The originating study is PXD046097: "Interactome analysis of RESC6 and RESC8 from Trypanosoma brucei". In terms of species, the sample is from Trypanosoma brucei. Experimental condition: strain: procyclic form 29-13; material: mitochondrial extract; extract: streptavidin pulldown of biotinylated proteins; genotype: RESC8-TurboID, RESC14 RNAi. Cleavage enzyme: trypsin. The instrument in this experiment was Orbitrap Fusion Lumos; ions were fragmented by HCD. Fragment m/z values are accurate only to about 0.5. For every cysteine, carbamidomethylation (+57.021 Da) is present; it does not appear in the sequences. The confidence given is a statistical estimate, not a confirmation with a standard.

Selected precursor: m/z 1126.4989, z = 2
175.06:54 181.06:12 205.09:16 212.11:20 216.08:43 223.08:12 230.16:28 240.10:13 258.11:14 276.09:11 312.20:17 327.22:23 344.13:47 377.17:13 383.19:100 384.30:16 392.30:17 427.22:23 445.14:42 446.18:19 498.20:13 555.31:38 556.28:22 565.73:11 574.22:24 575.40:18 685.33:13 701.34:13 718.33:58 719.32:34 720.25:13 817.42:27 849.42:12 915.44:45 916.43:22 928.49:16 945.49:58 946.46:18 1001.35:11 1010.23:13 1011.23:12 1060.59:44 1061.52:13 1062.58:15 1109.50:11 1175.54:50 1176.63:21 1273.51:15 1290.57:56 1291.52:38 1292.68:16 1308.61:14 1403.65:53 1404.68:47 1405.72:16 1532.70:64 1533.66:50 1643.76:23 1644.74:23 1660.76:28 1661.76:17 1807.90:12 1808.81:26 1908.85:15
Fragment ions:
m/z 175.06: y1
m/z 216.08: b2
m/z 312.20: y2
m/z 327.22: b3-17
m/z 344.13: b3
m/z 383.19: y3
m/z 384.30: y3 13C
m/z 427.22: b4-18
m/z 445.14: b4
m/z 498.20: y4
m/z 555.31: y5
m/z 574.22: b5-18
m/z 701.34: y6-17
m/z 718.33: y6
m/z 719.32: y6 13C
m/z 817.42: y7
m/z 849.42: b7
m/z 928.49: y8-17
m/z 945.49: y8
m/z 946.46: y8 13C
m/z 1060.59: y9
m/z 1061.52: y9 13C
m/z 1175.54: y10
m/z 1176.63: y10 13C
m/z 1273.51: y11-17
m/z 1290.57: y11
m/z 1291.52: y11 13C
m/z 1403.65: y12
m/z 1404.68: y12 13C
m/z 1532.70: y13
m/z 1533.66: y13 13C
m/z 1643.76: y14-17
m/z 1644.74: y14-17 13C
m/z 1660.76: y14
m/z 1661.76: y14 13C
m/z 1807.90: y15
m/z 1908.85: y16
Possible peptides: {"SQQTFQELDDDQVYGDAHR": 0.99}
Theoretical neutral mass: 2250.9778 Da
Mass error: +2.4 ppm
Cleavages seen: 17 of 18
Protein match: Uncharacterized protein (Tb05.29K2.760, Q57VV7)
Position in protein: 287-305